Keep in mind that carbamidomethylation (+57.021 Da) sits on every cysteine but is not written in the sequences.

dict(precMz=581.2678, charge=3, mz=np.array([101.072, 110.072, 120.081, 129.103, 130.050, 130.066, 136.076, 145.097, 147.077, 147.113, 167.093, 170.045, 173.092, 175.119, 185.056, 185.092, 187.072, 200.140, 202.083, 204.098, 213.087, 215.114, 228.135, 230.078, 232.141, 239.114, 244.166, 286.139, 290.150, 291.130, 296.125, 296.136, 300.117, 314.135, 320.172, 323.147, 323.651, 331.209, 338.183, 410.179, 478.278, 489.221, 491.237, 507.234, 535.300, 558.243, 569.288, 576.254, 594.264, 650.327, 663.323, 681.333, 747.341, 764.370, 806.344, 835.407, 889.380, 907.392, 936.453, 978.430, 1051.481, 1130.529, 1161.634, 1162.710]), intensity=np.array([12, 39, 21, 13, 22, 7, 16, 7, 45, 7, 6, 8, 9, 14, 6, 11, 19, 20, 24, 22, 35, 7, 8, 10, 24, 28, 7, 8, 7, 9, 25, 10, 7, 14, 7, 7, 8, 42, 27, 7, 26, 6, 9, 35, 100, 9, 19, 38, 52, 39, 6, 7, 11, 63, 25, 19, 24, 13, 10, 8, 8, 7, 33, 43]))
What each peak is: none
Potential peptides: no confident match

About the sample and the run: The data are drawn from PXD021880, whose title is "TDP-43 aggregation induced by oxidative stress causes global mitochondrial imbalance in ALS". The sample material stems from Mus musculus. The proteins had been digested by trypsin. Instrument used: Q Exactive HF. Peaks come from MaxQuant's processed lists, in which most multiply charged fragments are given as 1+.